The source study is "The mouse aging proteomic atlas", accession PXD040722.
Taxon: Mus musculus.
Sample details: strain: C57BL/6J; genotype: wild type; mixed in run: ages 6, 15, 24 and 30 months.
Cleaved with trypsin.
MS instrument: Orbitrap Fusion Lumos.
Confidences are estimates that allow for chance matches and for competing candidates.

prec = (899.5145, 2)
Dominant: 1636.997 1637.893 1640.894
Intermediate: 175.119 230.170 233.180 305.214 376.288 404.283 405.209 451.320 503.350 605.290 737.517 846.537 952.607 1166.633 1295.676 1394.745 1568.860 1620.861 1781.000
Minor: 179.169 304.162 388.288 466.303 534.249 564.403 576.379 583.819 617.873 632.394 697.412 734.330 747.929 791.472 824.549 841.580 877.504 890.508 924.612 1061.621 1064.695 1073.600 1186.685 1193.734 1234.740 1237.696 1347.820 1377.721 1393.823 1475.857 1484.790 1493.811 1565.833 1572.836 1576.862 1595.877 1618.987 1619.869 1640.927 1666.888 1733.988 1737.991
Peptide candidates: {"[TMTpro]-VVEK[TMTpro]EAETER": "99%"}
Theoretical neutral mass: 1797.0129 Da
Precursor mass error: +0.8 ppm
Share of listed intensity explained: 35%
Cleavages seen: 9 of 9
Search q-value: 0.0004
Stretches of unproven order: none
Fragment matches: y1 at 175.12, y2 at 304.16, intact tag at 305.21, a1 at 376.29, b1 at 404.28, y3 at 405.21, b2 at 503.35, y4 at 534.25, y7^2+ at 583.82, y5 at 605.29, b3 at 632.39, b7^2+ at 697.41, y6 at 734.33, b8^2+ at 747.93, prec-H2O^2+ at 890.51, b4 at 1064.70, y7 at 1166.63, b5 at 1193.73, y8 at 1295.68, y9-NH3 at 1377.72, b7 at 1393.82, y9 at 1394.75